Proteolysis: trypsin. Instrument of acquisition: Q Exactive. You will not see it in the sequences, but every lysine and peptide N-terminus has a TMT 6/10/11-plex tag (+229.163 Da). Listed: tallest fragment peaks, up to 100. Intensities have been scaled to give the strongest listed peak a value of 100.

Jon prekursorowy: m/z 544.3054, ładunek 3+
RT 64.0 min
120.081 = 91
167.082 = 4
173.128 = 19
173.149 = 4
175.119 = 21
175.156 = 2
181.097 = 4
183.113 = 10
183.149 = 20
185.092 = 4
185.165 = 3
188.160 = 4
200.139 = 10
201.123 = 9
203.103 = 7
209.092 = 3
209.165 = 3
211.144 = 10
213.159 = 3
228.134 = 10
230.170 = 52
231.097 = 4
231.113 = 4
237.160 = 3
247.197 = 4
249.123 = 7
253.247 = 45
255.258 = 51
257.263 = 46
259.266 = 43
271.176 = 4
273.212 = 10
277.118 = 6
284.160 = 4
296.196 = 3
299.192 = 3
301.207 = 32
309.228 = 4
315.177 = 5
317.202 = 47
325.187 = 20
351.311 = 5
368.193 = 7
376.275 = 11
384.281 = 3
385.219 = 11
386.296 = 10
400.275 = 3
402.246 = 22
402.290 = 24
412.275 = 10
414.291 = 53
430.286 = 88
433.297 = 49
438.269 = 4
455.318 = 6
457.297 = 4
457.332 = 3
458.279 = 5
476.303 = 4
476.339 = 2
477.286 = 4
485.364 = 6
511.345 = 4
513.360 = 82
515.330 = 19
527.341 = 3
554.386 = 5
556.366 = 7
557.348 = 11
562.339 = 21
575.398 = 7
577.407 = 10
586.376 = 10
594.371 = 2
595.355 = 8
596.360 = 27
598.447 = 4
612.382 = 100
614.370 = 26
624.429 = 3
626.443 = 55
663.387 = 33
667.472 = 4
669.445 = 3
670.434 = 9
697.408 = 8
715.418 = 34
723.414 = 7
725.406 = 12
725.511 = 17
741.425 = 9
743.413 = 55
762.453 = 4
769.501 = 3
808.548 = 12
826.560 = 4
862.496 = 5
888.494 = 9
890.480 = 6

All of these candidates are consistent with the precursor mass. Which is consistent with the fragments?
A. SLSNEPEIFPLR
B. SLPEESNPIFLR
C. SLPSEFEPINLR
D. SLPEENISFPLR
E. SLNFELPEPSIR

Answer: C
Per candidate, the matched b and y ions number 3 for A, 4 for B, 12 for C, 4 for D and 3 for E.

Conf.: near certain, 99%
What each peak is: 612.38 y5 | 120.08 imm. F | 430.29 b2 | 743.41 b5 | 230.17 intact tag | 317.20 b1 | 715.42 a5 | 596.36 b4-H2O | 614.37 b4 | 402.29 a2 | 402.25 y3 | 175.12 y1 | 325.19 PIN internal | 515.33 y4 | 725.41 b5-H2O | 385.22 y3-NH3 | 412.28 b2-H2O | 586.38 a4 | 741.43 y6 | 888.49 y7 | 595.36 y5-NH3 | 723.41 y6-H2O | 890.48 b6 | 438.27 PINL internal | 271.18 y2-NH3 | 527.34 b3